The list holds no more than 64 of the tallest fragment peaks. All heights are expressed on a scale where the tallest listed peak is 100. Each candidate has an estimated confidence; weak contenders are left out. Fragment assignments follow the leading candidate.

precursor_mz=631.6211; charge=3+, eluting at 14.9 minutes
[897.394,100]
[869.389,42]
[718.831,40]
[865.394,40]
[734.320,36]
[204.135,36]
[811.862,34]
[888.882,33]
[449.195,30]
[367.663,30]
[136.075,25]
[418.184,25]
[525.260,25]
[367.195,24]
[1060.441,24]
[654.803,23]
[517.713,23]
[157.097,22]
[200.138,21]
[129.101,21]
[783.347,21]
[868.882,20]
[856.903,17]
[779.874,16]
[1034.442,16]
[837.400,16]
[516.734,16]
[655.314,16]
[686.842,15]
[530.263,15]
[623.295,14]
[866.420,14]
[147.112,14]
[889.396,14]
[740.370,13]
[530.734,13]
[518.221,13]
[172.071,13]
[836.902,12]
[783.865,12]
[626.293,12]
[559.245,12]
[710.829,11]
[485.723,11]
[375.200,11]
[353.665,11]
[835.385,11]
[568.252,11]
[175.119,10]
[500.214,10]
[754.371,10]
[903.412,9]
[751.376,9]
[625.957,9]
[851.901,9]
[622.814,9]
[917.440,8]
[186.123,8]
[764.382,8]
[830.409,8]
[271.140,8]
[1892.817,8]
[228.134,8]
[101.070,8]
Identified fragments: 101.070 -> imm Q, 129.101 -> a2, 136.075 -> imm Y, 157.097 -> b2, 175.119 -> y1, 271.140 -> b3, 375.200 -> y3, 418.184 -> y7++, 626.293 -> y10++, 654.803 -> y11++, 718.831 -> y12++, 783.347 -> y13++, 811.862 -> y14++, 865.394 -> y16-CH4SO++, 868.882 -> y15++, 888.882 -> y16-NH3++, 897.394 -> y16++
Potential peptides: {"VGNGEQGRPYPM(+15.99)TDAER": 0.99}
PTMs: oxidation on M12 | Molecular formula: C77H121N25O29S | Monoisotopic mass: 1891.8483 Da | Error: -3.6 ppm | Intensity explained: 38% | Cleavages seen: 10 of 16 | From protein: Polypeptide N-acetylgalactosaminyltransferase 10 (GALNT10, Q86SR1) | Species: Homo sapiens | Residues whose order the peaks leave open: R8-Y10, P11-D14, A15-E16

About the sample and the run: Species of origin: Homo sapiens. Digested with trypsin. Fragmented by HCD.